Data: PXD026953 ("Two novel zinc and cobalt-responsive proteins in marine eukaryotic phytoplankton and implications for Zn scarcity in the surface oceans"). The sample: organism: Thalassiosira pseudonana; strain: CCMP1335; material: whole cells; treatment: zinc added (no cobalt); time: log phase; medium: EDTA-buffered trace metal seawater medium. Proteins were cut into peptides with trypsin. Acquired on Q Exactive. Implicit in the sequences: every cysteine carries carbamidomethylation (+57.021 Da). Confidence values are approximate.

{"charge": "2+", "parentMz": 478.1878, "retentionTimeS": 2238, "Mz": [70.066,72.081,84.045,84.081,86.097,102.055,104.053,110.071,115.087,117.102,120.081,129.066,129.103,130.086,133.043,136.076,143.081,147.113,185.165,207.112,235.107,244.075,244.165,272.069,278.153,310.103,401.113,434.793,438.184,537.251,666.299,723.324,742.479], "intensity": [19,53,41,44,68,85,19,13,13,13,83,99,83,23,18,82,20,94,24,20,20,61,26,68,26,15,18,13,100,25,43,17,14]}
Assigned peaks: 147.113 -> y(1) +K, 278.153 -> y(2) +M, 438.184 -> y(3) +C, 537.251 -> y(4) +V, 666.299 -> y(5) +E, 129.103 -> y(1)-H2O, 130.086 -> y(1)-NH3, 272.069 -> b(2)-H2O, 401.113 -> b(3)-H2O, 102.055 -> a(1), 72.081 -> V immonium, 84.045 -> E-H2O immonium, 84.081 -> K-NH3 immonium, 104.053 -> M immonium, 133.043 -> C(cam) immonium
Top candidate: ECEVCMK (0.99)
PTMs: only the fixed ones
Error: +0.1 ppm
Backbone bonds with an ion: 5 of 6
Source protein: Mesencephalic astrocyte-derived neurotrophic factor homolog (THAPSDRAFT_21600, B8BWT8)
Measured neutral mass: 954.361 Da
Residues the ladder does not order: E1-C2